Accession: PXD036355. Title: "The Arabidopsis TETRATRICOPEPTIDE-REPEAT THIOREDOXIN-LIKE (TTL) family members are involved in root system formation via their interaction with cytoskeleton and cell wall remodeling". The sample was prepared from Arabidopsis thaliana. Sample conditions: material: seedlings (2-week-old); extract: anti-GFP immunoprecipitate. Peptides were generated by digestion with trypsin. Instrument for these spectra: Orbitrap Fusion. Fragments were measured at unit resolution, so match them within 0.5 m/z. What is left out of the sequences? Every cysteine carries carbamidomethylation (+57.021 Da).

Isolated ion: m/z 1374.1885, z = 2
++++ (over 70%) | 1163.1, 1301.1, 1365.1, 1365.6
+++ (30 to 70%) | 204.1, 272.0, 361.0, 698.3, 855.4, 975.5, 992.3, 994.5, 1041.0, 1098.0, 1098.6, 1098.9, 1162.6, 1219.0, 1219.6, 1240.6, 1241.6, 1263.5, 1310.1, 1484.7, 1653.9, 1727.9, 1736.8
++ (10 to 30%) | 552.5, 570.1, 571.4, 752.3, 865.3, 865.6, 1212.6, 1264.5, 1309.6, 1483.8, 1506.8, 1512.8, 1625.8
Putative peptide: RDHMVLLEFVTAAGITHGMDELYK via the M+1 peak
Confidence: 0.99
PTMs: none
Calculated monoisotopic mass: 2745.3618 Da
Share of listed intensity explained: 45%
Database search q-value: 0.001
Protein: Green fluorescent protein (GFP, P42212)
Location: 215-238
Assignments:
272.0: b2
552.5: y4
752.3: b6
855.4: y7
865.6: b7
992.3: y8
994.5: b8
1098.0: b20^2
1162.6: b21^2
1212.6: a10
1219.0: b22^2
1240.6: b10
1263.5: y11
1264.5: y11+i
1365.1: prec-18^2
1483.8: b13
1506.8: y14
1512.8: a14
1625.8: a15
1653.9: b15